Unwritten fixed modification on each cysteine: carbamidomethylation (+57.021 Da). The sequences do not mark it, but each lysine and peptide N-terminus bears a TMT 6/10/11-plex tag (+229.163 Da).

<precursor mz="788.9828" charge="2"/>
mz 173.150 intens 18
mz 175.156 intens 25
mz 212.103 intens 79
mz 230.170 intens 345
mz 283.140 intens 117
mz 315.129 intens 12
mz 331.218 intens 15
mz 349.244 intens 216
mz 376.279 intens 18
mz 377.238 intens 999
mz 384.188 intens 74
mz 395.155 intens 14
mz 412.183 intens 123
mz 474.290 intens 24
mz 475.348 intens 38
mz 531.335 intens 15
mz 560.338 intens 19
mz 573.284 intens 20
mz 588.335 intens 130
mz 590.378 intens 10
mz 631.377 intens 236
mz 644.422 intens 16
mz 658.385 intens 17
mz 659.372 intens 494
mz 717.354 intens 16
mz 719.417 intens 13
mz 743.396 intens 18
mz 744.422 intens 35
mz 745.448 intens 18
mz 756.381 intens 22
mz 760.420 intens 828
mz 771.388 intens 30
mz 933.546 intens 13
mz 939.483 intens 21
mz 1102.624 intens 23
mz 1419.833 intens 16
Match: TSLLTLEDVK
How sure: 90%
Modified residues: only the fixed ones
Molecular formula: C65[13C]8H127N13[15N]2O22
Calculated mass: 1575.9489 Da
Precursor error: +1.3 ppm
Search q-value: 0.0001
Protein: ATP-dependent RNA helicase DHX29 (Dhx29, D3ZHW0)
Protein positions: 1169-1178
Precursor neutral mass: 1575.951 Da
Order taken from the database: S2-L3, T5-L6
Peak annotations: 376.279 -> y1+; 475.348 -> y2+; 590.378 -> y3+; 719.417 -> y4+; 933.546 -> y6+; 331.218 -> b1+; 531.335 -> b3+; 644.422 -> b4+; 1102.624 -> b8+; 230.170 -> tag ion

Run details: In terms of species, the sample is from Rattus norvegicus. Sample conditions: material: adenohypophysis; multiplexed conditions: negative control and GnRH (gonadorelin) treated. The digest was prepared with trypsin. Fragmentation was carried out by HCD, with Q Exactive HF as the instrument.